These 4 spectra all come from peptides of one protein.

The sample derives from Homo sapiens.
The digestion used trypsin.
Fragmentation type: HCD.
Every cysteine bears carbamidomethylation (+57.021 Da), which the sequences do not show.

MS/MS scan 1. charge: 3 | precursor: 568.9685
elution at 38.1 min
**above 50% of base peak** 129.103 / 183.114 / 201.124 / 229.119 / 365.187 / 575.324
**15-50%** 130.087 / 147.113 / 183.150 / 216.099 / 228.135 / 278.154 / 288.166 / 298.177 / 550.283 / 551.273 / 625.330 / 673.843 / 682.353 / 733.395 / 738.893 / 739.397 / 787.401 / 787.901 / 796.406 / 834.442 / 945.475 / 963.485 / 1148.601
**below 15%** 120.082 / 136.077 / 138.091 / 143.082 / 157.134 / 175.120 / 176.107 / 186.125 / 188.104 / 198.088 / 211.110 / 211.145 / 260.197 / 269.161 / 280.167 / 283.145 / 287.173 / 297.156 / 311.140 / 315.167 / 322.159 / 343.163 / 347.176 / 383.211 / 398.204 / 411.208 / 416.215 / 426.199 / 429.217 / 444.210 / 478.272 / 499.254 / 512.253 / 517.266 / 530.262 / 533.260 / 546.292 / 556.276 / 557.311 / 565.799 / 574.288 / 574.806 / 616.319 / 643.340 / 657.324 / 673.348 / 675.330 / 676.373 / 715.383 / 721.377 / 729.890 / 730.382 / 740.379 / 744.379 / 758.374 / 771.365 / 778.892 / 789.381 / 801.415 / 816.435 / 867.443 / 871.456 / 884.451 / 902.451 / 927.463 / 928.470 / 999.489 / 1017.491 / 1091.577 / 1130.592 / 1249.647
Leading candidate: IDLNTGKETGTPISMK - 99%
Labelled peaks:
y5 575.324
y3 365.187
b2 229.119
a2 201.124
y1-H2O 129.103
y9 963.485
y8 834.442
y15^2+ 796.406
y1 147.113
y7 733.395
y14^2+ isotope 739.397
y14^2+ 738.893
y2 278.154
y9-H2O 945.475
y1-NH3 130.087
int(PI-CO) 183.150
y12^2+ 625.330
int(PIS) 298.177
y13^2+ 682.353
y15-NH3^2+ 787.901
y13-NH3^2+ 673.843
y5^2+ 288.166
int(LN) 228.135
y11 1148.601
int(NT) 216.099
y15-H2O^2+ 787.401
int(GK) 186.125
y14-H2O^2+ 729.890
y14-NH3^2+ 730.382
y8-H2O 816.435
y13-H2O^2+ 673.348
y4 478.272
int(PIS-H2O) 280.167
y7-H2O 715.383
y6 676.373
y10^2+ 546.292
int(TGKE) 416.215
y12-H2O^2+ 616.319
y5-H2O 557.311
int(TGK) 287.173
int(PI) 211.145
y12 1249.647
int(DLNT) 444.210
int(PISM) 429.217
int(DLN) 343.163
y11^2+ 574.806
int(TGK-H2O) 269.161
b2-H2O 211.110
y10 1091.577
int(NT-CO) 188.104
y11-H2O 1130.592
int(GKE-H2O) 297.156
y3-H2O 347.176
int(GKE) 315.167
int(NT-H2O) 198.088
b8 871.456

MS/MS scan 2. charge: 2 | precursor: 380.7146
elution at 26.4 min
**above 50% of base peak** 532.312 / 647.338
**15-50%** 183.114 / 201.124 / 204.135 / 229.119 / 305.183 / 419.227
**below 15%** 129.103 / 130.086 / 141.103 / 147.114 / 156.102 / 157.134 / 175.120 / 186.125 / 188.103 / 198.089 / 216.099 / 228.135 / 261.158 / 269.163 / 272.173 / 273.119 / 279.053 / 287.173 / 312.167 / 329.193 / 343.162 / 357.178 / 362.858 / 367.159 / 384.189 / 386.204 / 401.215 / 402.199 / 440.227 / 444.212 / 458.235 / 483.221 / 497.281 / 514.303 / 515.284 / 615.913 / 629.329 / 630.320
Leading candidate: IDLNTGK - 99%
Labelled peaks:
y6 647.338
y5 532.312
y3 305.183
a2 201.124
y4 419.227
b2 229.119
y2 204.135
y6-H2O 629.329
y1-H2O 129.103
int(NT) 216.099
y4-NH3 402.199
y1 147.114
int(DLNT) 444.212
y5-H2O 514.303
y3-H2O 287.173
int(DLN) 343.162
y4-H2O 401.215
int(LN) 228.135
y5-NH3 515.284
y2-H2O 186.125
y1-NH3 130.086
int(NT-H2O) 198.089
int(NTG) 273.119
int(LNTG) 386.204
int(NT-CO) 188.103

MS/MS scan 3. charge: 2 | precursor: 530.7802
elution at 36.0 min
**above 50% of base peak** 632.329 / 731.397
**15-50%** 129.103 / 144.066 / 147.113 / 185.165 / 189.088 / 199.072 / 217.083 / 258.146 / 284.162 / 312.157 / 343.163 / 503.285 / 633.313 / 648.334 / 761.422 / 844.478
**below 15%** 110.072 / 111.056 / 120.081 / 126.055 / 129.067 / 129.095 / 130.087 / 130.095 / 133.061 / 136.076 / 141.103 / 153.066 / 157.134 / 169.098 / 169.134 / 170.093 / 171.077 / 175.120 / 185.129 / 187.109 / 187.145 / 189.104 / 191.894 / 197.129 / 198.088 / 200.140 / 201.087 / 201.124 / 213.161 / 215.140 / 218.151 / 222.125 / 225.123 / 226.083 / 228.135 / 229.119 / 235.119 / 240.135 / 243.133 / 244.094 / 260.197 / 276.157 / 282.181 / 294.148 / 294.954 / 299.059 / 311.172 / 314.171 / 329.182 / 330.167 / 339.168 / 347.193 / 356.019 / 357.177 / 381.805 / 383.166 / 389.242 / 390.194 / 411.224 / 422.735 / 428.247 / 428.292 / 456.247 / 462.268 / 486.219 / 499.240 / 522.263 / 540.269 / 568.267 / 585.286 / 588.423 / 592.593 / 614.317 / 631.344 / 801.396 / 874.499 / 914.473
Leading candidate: DTIVENIQ[Deamidated]K - 99%
Labelled peaks:
y6 731.397
y5 632.329
a2 189.088
b3-H2O 312.157
y7 844.478
b2 217.083
b2-H2O 199.072
y1 147.113
int(VEN) 343.163
y1-H2O 129.103
y4 503.285
int(IV-CO) 185.165
y2-H2O 258.146
y2 276.157
y5-H2O 614.317
y1-NH3 130.087
int(ENI) 357.177
int(IVEN) 456.247
int(VE) 229.119
int(ENI-H2O) 339.168
int(EN) 244.094
y3 389.242
int(NI) 228.135
int(IV) 213.161
int(NI-CO) 200.140
b3 330.167
int(TI-CO) 187.145
int(ENIQ[Deamidated]) 486.219
int(VE-CO) 201.124
int(TI-H2O) 197.129
int(EN-H2O) 226.083
int(TI) 215.140
parent-NH3^2+ 522.263
b4-H2O 411.224
b5-H2O 540.269
int(IQ[Deamidated]) 243.133

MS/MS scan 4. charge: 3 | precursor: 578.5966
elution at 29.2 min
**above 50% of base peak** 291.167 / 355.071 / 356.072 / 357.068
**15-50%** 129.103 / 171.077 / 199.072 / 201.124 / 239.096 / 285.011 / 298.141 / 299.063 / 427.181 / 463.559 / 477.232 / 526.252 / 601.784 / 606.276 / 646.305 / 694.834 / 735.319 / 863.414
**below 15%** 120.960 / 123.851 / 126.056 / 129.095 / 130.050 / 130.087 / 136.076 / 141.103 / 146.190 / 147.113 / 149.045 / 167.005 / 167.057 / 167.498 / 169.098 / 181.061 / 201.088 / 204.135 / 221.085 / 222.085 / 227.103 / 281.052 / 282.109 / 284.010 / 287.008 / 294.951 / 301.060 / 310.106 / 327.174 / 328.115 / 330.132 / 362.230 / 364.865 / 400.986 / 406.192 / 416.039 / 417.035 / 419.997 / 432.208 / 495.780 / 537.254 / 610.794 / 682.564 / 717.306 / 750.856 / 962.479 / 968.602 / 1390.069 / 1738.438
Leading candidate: ESEPAEEVKQ[Deamidated]EADSGK - 99%
Labelled peaks:
y3 291.167
y1-H2O 129.103
y13^2+ 694.834
y13^3+ 463.559
y7 735.319
int(EPAE) 427.181
b2-H2O 199.072
y12^2+ 646.305
y6 606.276
y8 863.414
int(PAEEV) 526.252
int(EPA) 298.141
y5 477.232
y11-H2O^2+ 601.784
int(AEE) 330.132
y4 406.192
y1 147.113
y11^2+ 610.794
y1-NH3 130.087
y9 962.479
y7-H2O 717.306
y2 204.135
b3-H2O 328.115
y8^2+ 432.208

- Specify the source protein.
  DNA polymerase alpha catalytic subunit (POLA1, P09884).

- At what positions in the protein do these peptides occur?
  ESEPAEEVKQEADSGK (276-291), IDLNTGK (396-402), IDLNTGKETGTPISMK (396-411), DTIVENIQK (1106-1114).

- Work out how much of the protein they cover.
  Coverage = 41/1462 residues = 3%.